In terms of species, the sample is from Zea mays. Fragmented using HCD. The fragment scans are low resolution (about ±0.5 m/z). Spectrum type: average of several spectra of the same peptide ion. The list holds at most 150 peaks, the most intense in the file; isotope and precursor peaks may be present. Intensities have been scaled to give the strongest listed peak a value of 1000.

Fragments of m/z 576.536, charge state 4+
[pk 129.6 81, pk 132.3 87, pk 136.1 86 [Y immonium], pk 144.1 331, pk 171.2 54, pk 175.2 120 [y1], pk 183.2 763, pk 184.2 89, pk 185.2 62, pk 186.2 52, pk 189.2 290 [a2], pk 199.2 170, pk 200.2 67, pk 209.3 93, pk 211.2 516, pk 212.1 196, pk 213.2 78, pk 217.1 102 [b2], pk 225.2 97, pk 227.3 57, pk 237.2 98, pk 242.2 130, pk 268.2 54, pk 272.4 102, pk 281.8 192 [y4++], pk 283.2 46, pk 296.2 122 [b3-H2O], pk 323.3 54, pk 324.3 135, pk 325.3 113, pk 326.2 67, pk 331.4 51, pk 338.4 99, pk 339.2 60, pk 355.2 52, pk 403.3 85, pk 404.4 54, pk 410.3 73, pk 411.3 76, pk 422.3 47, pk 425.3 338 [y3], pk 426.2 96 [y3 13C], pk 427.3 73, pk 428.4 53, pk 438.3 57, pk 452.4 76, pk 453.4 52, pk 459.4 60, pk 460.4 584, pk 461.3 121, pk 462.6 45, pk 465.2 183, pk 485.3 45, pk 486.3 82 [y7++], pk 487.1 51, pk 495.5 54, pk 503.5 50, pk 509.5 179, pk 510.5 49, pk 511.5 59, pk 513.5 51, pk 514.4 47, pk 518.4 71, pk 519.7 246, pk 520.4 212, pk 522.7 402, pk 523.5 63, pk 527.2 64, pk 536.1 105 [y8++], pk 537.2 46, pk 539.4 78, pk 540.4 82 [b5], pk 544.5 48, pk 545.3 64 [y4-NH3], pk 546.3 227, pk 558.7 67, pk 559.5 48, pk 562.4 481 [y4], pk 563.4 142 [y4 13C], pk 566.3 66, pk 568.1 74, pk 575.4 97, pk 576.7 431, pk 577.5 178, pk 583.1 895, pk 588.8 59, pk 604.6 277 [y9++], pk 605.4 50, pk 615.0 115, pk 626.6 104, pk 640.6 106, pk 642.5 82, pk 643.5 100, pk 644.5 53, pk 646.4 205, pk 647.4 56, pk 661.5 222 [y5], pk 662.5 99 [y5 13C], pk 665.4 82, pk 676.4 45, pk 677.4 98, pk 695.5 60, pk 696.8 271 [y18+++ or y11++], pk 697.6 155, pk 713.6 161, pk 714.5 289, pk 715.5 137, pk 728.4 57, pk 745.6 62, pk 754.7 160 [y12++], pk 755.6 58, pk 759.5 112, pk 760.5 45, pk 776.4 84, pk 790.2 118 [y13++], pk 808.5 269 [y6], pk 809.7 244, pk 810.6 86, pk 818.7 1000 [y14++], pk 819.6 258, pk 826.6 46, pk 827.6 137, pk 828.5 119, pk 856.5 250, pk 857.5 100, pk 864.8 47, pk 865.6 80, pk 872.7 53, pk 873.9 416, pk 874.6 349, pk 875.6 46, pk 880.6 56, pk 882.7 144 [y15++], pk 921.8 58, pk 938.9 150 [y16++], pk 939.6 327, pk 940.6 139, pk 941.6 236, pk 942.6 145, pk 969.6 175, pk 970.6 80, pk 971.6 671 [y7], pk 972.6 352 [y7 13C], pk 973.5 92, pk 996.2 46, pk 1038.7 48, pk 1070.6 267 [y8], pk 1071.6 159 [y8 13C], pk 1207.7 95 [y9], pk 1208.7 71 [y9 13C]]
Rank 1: DTPLLQGADGQHVYFVHSYR
Est. probability: 99%
Calculated mass: 2302.1131 Da | Cleavages seen: 14 of 19 | Residues whose order the peaks leave open: D1-T2, P3-L4, D9-Q11, S18-Y19